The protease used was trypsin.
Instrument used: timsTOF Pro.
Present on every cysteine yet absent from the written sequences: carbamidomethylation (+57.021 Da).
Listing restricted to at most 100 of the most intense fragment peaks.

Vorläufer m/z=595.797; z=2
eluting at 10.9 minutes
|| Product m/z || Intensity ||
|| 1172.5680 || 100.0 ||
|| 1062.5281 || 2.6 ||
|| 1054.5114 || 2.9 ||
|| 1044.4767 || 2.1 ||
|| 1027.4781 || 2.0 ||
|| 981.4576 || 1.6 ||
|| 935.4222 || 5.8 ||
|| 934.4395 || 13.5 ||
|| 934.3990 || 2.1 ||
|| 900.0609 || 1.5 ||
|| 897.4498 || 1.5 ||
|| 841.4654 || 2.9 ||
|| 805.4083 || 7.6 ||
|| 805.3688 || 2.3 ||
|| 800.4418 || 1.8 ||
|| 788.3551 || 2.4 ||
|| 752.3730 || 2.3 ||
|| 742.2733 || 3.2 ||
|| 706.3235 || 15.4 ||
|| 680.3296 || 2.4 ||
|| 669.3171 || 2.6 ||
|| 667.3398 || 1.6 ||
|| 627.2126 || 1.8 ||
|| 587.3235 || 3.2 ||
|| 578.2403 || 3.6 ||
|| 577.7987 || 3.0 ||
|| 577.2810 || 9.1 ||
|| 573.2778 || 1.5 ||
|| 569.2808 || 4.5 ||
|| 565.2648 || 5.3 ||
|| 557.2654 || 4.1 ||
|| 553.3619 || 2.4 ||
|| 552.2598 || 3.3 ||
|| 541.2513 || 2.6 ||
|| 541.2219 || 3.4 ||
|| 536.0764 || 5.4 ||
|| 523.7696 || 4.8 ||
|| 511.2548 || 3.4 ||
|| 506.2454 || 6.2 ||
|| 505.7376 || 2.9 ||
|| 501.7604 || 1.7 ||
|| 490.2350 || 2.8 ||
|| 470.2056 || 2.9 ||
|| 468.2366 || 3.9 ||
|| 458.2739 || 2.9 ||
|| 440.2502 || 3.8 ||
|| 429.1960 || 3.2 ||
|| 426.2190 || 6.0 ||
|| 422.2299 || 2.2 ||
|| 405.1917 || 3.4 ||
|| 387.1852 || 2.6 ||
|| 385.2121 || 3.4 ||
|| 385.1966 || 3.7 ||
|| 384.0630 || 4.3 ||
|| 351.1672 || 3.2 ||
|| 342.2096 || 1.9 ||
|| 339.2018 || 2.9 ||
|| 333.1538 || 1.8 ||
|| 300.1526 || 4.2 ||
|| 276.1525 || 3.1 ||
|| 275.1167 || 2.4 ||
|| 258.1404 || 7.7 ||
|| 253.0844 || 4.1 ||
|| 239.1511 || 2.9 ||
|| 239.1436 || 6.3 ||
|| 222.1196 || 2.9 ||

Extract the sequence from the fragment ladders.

In neutral form, the 2+ precursor at m/z 595.797 has a mass of 1189.579 Da.

We read the y series from the C-terminus, starting from water plus a proton (19.018):
y2 276.1525: +257.1347 = a gap that could be A + W, or E + K, or R + T
y3 405.1917: +129.0392 = E
y4 506.2454: +101.0537 = T
y5 577.2810: +71.0356 = A
y6 706.3235: +129.0425 = E
y7 805.4083: +99.0848 = V
y8 934.4395: +129.0312 = E
y9 1062.5281: +128.0886 = K
Difference between MH+ and the last y ion: 128.06 = Q

Combined: QKEVEATE{257.1347}. These steps give only the mass of each gap.

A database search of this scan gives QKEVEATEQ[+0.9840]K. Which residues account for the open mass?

Q[+0.9840]K weighs 257.138, for the gap of 257.1347.
The whole peptide comes to 1189.583 Da, against 1189.579 measured.

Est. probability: 0.99
Fragment ions:
276.1525: y2
405.1917: y3
506.2454: y4
577.2810: y5
706.3235: y6
805.4083: y7
934.4395: y8
1062.5281: y9
1044.4767: b9
387.1852: y3-H2O
788.3551: y7-NH3
239.1511: b2-H2O
468.2366: b4-NH3
667.3398: b6-H2O
385.1966: b7-NH3 2+
1027.4781: b9-NH3
300.1526: internal-VEA
429.1960: internal-EVEA